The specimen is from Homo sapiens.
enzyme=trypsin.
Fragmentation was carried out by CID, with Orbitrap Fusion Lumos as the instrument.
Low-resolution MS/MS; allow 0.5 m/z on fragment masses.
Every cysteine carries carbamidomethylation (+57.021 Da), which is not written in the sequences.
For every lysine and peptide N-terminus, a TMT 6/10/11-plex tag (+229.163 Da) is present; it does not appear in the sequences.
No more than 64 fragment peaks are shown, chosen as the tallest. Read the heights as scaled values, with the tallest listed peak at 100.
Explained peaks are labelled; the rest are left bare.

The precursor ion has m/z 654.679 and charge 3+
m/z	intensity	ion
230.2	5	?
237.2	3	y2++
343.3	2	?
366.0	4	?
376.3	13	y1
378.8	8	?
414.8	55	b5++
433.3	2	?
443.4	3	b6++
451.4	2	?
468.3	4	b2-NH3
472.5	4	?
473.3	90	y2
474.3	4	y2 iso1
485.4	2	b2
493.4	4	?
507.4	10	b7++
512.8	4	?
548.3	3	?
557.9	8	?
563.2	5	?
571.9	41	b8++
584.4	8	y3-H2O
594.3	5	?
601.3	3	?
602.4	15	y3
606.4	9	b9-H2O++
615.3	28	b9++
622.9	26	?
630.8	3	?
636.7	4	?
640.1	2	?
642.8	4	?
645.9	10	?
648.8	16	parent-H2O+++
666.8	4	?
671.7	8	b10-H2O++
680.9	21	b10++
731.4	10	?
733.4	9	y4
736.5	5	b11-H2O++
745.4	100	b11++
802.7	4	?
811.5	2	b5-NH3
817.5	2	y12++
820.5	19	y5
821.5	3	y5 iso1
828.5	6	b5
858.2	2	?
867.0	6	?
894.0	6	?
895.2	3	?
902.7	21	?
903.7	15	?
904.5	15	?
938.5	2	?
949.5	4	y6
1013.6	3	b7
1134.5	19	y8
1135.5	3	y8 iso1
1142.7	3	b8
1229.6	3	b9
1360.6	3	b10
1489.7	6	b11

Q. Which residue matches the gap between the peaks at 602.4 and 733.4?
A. The residue mass of methionine (M) is 131.0, which matches the gap of 131.0.

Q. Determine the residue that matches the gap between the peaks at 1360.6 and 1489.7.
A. The two peaks differ by 129.1; this matches glutamate (E), residue mass 129.0.

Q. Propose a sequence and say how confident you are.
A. VRPMDGQESMEPK (prob. 0.99)

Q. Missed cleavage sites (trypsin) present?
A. Missed sites: 0.

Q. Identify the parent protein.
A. AF4/FMR2 family member 4 (AFF4, Q9UHB7), residues 257 to 269.